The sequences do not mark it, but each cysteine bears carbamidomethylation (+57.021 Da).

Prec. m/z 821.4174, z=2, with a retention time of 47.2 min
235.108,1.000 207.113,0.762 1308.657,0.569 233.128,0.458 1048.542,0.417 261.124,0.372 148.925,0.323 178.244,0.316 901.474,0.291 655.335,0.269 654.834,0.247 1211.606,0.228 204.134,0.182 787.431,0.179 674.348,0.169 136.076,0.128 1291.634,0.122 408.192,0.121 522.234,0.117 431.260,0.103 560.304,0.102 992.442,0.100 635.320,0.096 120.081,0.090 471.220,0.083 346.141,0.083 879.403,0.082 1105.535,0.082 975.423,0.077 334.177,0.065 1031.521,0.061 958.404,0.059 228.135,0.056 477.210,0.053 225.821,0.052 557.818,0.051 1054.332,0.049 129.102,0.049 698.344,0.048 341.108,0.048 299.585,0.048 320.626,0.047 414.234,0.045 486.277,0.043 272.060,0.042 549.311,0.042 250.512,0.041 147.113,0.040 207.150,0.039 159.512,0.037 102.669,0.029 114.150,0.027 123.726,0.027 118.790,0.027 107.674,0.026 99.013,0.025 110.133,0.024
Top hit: SFVPYFNLNENIGK
Estimated probability: 99%
Chemical formula: C77H112N18O22
Theoretical neutral mass: 1640.8199 Da
Precursor error: +0.2 ppm
Bonds covered: 11 of 13
Precursor neutral mass: 1640.820 Da
Interpreted peaks: y1 +K = 147.113 | y2 +G = 204.134 | y4 +NI = 431.260 | y5 +E = 560.304 | y6 +N = 674.348 | y7 +L = 787.431 | y8 +N = 901.474 | y9 +F = 1048.542 | y10 +Y = 1211.606 | y11 +P = 1308.657 | y11^2+ = 654.834 | b2 +SF = 235.108 | b3 +V = 334.177 | y1-H2O = 129.102 | y4-NH3 = 414.234 | y9-NH3 = 1031.521 | y11-NH3 = 1291.634 | a2 = 207.113 | int(NL) = 228.135 | int(PY-CO) = 233.128 | int(PY) = 261.124 | int(PYF) = 408.192 | int(NLNE) = 471.220 | int(PYFN) = 522.234 | int(PYFNL) = 635.320 | immonium F = 120.081 | immonium Y = 136.076 | y11^2+ isotope = 655.335

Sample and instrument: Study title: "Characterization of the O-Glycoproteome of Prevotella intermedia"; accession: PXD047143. Sampled organism(s): Prevotella intermedia ATCC 25611 = DSM 20706. Conditions of this sample: strain: ATCC 25611. The digest was prepared with trypsin. Spectrometer: Orbitrap Fusion Lumos.